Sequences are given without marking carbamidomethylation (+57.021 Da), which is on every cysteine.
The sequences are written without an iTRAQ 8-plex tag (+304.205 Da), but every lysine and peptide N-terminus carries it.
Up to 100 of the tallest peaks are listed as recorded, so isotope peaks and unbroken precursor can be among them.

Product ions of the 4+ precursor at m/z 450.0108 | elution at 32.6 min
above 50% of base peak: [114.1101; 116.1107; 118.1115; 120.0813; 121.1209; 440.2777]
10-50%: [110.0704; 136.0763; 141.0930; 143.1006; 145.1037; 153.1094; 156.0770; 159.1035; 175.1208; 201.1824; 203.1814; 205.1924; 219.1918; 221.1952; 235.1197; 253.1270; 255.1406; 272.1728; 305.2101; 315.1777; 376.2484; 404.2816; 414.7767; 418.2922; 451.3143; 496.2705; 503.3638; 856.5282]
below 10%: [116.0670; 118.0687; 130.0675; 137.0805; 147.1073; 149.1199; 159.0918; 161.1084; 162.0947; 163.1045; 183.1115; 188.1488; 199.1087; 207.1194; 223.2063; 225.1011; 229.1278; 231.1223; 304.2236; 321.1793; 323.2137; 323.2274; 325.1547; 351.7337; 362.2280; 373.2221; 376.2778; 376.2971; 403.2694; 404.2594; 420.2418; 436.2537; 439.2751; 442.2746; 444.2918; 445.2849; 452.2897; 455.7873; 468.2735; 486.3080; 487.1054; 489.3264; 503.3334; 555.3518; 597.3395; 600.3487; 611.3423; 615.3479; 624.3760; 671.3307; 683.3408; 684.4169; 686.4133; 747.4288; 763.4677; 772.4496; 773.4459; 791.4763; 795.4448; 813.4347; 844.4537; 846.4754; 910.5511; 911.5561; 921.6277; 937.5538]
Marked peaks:
- y1, 175.1208
- y2, 272.1728
- y3, 373.2221
- y4, 486.3080
- y5, 600.3487
- y6, 747.4288
- y7, 844.4537
- b1, 376.2484
- b2, 489.3264
- b4^2, 351.7337
- b6, 856.5282
- y2-NH3, 255.1406
- reporter, 114.1101
- reporter, 116.1107
- reporter, 118.1115
- reporter, 121.1209
Possible peptides:
1) ALGRPGPPFNITPR (90%)
Mods: only the fixed ones | Molecular formula: C75[13C]7H133N24[15N]O20 | Calculated mass: 1796.0364 Da | Matched intensity: 31% | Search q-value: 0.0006 | Protein: C2 domain-containing protein (DYSF, A0ABI7XT33) | Location: 1834-1847 | Taxon: Felis catus

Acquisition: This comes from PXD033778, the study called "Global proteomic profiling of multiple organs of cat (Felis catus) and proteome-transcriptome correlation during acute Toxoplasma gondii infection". Organism(s): Felis catus. The sample: time: 7 days post-infection. The protein sample was treated with trypsin for digestion. Tandem mass spectra were obtained on TripleTOF 5600.